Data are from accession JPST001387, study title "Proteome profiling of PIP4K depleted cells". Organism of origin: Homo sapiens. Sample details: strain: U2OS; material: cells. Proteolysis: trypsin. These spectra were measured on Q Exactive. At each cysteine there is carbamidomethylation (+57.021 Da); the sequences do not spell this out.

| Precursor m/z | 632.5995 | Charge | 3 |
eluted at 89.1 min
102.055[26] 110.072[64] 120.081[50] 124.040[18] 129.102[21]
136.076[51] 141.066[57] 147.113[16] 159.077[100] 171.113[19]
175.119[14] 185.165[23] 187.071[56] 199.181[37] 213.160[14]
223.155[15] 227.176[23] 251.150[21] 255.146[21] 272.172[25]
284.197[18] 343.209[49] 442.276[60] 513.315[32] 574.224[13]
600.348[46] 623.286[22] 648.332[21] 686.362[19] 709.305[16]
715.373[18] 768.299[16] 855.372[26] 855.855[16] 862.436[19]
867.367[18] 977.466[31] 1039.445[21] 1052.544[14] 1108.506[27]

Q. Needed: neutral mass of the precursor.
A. (m/z − 1.00728) × 3 = 1894.777 Da.

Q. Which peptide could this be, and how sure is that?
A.
1. GESDDFHMDFDSAVAPR [99%]

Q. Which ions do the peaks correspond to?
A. 102.055 = immonium E, 110.072 = immonium H, 120.081 = immonium F, 159.077 = a2, 171.113 = int. AV, 175.119 = y1, 187.071 = b2, 255.146 = y2-17, 272.172 = y2, 343.209 = y3, 442.276 = y4, 513.315 = y5, 600.348 = y6, 623.286 = y11^2+, 715.373 = y7, 768.299 = b14-18^2+, 855.372 = y15^2+, 862.436 = y8, 977.466 = y9, 1108.506 = y10

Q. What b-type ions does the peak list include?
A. b2.

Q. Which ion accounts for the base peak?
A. Identity of m/z 159.077: a2 - the first 2 residues (GE), charge 1+, minus CO.